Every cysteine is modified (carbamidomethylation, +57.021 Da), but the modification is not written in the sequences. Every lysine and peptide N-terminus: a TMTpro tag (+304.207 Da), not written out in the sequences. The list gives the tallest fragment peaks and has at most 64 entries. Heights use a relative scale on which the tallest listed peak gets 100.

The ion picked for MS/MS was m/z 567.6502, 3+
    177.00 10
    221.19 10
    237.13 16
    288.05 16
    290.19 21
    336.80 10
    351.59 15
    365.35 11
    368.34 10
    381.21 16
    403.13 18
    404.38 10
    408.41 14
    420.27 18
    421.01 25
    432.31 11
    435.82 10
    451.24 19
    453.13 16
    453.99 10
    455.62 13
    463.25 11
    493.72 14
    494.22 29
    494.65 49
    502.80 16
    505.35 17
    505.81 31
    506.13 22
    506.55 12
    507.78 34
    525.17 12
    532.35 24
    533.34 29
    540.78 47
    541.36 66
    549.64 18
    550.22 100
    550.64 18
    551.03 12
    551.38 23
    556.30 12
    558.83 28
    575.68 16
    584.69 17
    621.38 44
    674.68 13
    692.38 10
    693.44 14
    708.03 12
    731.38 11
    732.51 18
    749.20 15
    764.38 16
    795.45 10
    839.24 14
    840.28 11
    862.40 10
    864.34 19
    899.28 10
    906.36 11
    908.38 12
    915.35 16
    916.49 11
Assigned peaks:
288.05,y2
403.13,y3
420.27,y7^2+
505.35,b6^2+
533.34,y4-17
540.78,b7^2+
550.22,y4
621.38,y5
692.38,y6
862.40,b5
ID: MIEALFAAFDLR (0.99)
Modified residues: only the fixed ones
Theoretical neutral mass: 1699.9292 Da
Bonds covered: 6 of 11
Protein: Dihydrofolate synthase/folylpolyglutamate synthase (KY5_2728c, A0A291Q898)
Location: 135-146
Taxon: Streptomyces formicae

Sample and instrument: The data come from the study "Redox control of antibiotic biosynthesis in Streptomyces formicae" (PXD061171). Origin (species): Streptomyces formicae. Sample details: material: whole-cell biomass; medium: SFM agar; time: 5 days growth. The sample was digested using trypsin. Measured on Orbitrap Eclipse (CID). Fragment masses are of low resolution, good to about 0.5 m/z.